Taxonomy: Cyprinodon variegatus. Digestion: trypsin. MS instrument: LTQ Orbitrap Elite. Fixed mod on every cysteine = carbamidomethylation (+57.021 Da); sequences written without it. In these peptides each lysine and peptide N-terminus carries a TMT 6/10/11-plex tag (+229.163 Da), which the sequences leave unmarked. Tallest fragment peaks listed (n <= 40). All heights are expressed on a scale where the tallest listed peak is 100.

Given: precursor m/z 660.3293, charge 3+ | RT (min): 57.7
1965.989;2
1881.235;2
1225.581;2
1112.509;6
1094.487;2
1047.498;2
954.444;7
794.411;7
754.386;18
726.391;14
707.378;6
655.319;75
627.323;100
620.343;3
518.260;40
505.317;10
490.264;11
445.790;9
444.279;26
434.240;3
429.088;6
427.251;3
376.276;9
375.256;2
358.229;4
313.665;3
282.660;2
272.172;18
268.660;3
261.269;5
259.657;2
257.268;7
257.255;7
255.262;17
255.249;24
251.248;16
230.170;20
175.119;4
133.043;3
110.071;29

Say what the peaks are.
110.071 is immonium H, 133.043 is immonium C(cam), 230.170 is whole tag, 358.229 is b2, 376.276 is y1, 434.240 is b6++, 490.264 is a3, 505.317 is y2, 518.260 is b3, 620.343 is y3, 627.323 is a4, 655.319 is b4, 707.378 is y4, 726.391 is a5, 754.386 is b5, 794.411 is y5, 954.444 is y6, 1112.509 is y8

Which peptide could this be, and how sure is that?
AGCHVIGTCSSDEK
Match confidence: 0.99

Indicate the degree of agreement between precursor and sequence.
Compared with the calculated m/z (660.3291), the error amounts to +0.3 ppm.

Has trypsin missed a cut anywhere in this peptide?
None present.

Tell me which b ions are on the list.
b2, b3, b4, b5 and b6.

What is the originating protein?
15-oxoprostaglandin 13-reductase (A0A3Q2GN59), residues 224 to 237.